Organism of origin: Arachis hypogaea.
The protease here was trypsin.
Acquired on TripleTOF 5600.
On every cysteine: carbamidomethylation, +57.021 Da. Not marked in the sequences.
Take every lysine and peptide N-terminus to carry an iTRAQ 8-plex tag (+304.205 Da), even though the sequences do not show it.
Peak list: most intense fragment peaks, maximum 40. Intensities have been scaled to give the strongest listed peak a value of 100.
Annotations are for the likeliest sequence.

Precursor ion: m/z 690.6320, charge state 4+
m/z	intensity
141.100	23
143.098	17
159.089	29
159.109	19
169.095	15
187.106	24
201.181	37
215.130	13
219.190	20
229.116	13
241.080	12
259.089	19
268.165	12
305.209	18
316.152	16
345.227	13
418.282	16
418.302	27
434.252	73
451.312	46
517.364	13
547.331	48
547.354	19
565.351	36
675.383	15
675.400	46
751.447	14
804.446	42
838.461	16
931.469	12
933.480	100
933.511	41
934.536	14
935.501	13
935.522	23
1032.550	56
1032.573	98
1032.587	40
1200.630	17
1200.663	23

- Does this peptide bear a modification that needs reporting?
  None.

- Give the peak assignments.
  451.31 → y1
565.35 → y2
751.45 → y3
838.46 → y4
935.52 → y5
1032.57 → y6
1200.66 → y8
434.25 → b1
547.33 → b2
675.40 → b3
804.45 → b4
933.48 → b5
1032.55 → b6
1200.63 → b8-H2O
141.10 → internal-PA-CO
169.10 → internal-PA
187.11 → internal-VS
229.12 → internal-EV
241.08 → internal-EE-H2O
259.09 → internal-EE
305.21 → intact tag

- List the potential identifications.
  ELQEEVVSVELPAPPSWNK
Certainty: secure

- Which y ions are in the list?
  y1, y2, y3, y4, y5, y6 and y8.